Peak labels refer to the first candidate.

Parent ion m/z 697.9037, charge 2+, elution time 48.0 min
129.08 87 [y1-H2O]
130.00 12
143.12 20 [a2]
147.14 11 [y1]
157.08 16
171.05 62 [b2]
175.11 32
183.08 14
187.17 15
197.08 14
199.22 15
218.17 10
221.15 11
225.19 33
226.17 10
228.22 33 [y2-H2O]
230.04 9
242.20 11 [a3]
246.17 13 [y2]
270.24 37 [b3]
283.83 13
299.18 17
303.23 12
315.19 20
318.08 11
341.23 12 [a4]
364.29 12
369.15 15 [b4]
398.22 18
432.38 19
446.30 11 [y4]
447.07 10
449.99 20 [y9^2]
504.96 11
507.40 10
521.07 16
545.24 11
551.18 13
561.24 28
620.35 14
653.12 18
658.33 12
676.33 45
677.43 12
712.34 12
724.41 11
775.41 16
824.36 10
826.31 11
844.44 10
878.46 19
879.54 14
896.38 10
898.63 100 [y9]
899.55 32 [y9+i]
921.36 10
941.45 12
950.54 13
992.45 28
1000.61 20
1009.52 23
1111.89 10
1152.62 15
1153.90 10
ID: VAVVQPGALNAEVK
Probability correct: 99%
PTMs: none
Precursor error: -0.0 ppm
Bonds covered: 7 of 13
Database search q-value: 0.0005
Precursor neutral mass: 1393.793 Da
Residues the ladder does not order: V1-A2, P6-N10, A11-E12

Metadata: The sample comes from Mycolicibacterium smegmatis. Cells grown in 7H9 to OD600 0.8, lysed by lysozyme, bead-beating and sonication; proteins run briefly on SDS-PAGE, in-gel trypsin digestion; nanoLC on Orbitrap Fusion, HCD, label-free. Experimental condition: material: whole cells; medium: Middlebrook 7H9; time: mid-exponential phase (OD600 0.8); genotype: wild type. The proteins were cleaved with trypsin. Instrument: Orbitrap Fusion. Low-resolution MS/MS; allow 0.5 m/z on fragment masses.